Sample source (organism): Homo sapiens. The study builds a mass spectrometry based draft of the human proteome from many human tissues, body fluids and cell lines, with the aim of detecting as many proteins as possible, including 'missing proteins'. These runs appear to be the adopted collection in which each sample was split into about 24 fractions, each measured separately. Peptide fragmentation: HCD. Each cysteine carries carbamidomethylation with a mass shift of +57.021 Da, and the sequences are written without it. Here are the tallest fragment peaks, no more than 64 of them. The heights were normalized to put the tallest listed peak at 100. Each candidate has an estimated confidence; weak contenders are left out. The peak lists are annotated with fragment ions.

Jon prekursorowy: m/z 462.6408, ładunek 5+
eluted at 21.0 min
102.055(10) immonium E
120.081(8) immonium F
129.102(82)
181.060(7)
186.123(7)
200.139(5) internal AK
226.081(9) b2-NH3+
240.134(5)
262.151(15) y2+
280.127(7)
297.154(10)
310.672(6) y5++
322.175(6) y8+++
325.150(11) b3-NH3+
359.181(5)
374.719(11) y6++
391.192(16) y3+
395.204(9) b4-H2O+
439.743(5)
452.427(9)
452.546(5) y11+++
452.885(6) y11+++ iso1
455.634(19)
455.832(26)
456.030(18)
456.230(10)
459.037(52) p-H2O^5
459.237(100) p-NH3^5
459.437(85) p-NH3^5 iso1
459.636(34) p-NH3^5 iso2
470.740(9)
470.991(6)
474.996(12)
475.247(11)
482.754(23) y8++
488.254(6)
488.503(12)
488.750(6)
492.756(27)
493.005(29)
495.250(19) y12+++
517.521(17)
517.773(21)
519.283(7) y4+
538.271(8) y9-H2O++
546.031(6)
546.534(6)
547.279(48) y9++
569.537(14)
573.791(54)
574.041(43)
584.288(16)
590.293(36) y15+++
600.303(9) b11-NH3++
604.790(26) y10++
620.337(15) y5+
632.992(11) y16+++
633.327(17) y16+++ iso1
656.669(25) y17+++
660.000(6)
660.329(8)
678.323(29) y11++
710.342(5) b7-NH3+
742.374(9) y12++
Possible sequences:
- QNVAKEGVKFDESEKTKESR (almost certain)
Modifications: none
Chemical formula: C97H161N29O36
Monoisotopic mass: 2308.1659 Da
Matched intensity: 56%
Protein match: Endoplasmin (HSP90B1, P14625)
Residues: 589-608
Taxon: Homo sapiens